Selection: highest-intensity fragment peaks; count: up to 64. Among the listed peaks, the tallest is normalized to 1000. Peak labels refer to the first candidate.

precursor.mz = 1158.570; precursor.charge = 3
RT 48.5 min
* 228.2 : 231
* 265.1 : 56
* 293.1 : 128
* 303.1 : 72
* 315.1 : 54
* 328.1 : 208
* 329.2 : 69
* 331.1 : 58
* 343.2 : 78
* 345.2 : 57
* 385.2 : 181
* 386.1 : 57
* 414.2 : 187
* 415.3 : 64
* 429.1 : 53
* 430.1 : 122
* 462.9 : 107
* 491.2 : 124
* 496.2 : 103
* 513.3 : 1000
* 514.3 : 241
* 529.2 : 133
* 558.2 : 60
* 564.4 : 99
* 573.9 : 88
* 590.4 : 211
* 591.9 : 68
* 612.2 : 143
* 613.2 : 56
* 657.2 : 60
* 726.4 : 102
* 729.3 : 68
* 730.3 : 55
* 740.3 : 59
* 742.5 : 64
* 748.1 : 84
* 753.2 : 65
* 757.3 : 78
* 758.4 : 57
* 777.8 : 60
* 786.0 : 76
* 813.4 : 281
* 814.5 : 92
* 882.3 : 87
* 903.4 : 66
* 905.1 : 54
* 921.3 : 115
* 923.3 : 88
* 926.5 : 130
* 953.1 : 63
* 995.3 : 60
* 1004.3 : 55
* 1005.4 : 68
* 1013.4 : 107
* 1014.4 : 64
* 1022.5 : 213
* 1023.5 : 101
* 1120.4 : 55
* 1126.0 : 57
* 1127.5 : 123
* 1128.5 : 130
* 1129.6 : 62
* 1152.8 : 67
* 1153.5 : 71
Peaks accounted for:
y2: 303.1
y4: 513.3
y5: 612.2
y6: 726.4
y7: 813.4
y8: 926.5
y9: 1013.4
y10: 1127.5
y10++: 564.4
y13++: 729.3
y14++: 786.0
b2: 228.2
b3: 414.2
b4: 529.2
b4++: 265.1
b5: 657.2
b7: 921.3
b8: 1022.5
y4-NH3: 496.2
b6-H2O: 740.3
b7-H2O: 903.4
b8-H2O: 1004.3
b8-NH3: 1005.4
b3 isotope: 415.3
y4 isotope: 514.3
y5 isotope: 613.2
y7 isotope: 814.5
y9 isotope: 1014.4
b8 isotope: 1023.5
Top hit: VKWDQTYTPDDYVYEISQDNSLSNVPLRK (99%)
PTMs: none
Calculated mass: 3472.6787 Da
Share of listed intensity explained: 58%
Bonds covered: 16 of 28
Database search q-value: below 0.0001
Protein: D-alanyl-D-alanine carboxypeptidase DacA (dacA, P08750)
Position in protein: 86-114
Organism: Bacillus subtilis
Measured neutral mass: 3472.688 Da
Stretches of unproven order: V1-K2, T6-Y7, P9-E15, S17-D19, P26-L27, R28-K29

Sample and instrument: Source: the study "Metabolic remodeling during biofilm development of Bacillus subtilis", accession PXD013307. The sample was taken from Bacillus subtilis subsp. subtilis NCIB 3610 = ATCC 6051 = DSM 10. Time-resolved study of metabolic remodeling during pellicle biofilm development in Bacillus subtilis, combining metabolomics, transcriptomics and proteomics. Biofilm cells were sampled at time points from 8 to 32 hours of growth; these runs are proteomic analyses of late biofilm time points. Recorded for this sample: strain: NCIB 3610; material: pellicle biofilm cells; time: 32 h. The proteins had been digested by trypsin. Fragmentation used: HCD. Fragments were measured at unit resolution, so match them within 0.5 m/z.